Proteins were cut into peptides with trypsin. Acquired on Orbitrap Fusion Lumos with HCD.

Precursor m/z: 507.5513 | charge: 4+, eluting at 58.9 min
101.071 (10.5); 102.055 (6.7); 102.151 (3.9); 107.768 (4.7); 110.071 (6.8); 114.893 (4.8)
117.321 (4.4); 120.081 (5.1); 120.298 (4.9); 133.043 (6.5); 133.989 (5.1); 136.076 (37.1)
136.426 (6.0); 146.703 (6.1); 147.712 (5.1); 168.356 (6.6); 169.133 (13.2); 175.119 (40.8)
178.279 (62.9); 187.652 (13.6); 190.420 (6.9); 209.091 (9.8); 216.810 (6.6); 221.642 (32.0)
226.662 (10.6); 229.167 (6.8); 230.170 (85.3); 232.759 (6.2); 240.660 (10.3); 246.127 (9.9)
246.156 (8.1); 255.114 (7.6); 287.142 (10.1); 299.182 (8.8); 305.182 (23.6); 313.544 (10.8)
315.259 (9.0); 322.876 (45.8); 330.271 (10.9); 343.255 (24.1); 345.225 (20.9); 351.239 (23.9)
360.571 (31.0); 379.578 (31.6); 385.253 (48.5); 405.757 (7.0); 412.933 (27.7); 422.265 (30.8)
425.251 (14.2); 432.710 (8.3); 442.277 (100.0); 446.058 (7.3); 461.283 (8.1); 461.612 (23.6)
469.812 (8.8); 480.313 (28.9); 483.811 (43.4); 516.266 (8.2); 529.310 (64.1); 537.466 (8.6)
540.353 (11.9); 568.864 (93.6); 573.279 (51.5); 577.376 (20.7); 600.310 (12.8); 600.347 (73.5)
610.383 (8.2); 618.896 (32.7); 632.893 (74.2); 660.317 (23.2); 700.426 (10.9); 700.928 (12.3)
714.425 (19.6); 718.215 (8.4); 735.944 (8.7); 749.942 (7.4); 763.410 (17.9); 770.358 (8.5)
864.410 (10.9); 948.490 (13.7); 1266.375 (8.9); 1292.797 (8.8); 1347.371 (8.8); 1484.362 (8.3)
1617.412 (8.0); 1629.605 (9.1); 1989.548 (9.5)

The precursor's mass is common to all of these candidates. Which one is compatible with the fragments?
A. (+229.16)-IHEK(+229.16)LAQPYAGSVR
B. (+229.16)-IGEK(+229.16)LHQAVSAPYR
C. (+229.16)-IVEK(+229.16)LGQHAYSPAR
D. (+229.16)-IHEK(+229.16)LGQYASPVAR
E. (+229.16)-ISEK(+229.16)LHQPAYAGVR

Answer: D

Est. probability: 0.99
Peak annotations: 101.07: Q immonium | 102.06: E immonium | 110.07: H immonium | 136.08: Y immonium | 175.12: y1 | 221.64: y4^2 | 230.17: intact tag | 240.66: b2^2 | 246.16: y2 | 305.18: b3^2 | 315.26: a1 | 322.88: b4^3 | 343.26: b1 | 345.23: y3 | 360.57: b5^3 | 379.58: b6^3 | 422.27: b7^3 | 425.25: y4-17 | 442.28: y4 | 480.31: b2 | 483.81: b4^2 | 529.31: y5 | 540.35: b5^2 | 568.86: b6^2 | 600.35: y6 | 632.89: b7^2 | 714.43: b8^2 | 749.94: b9^2 | 763.41: y7 | 948.49: y9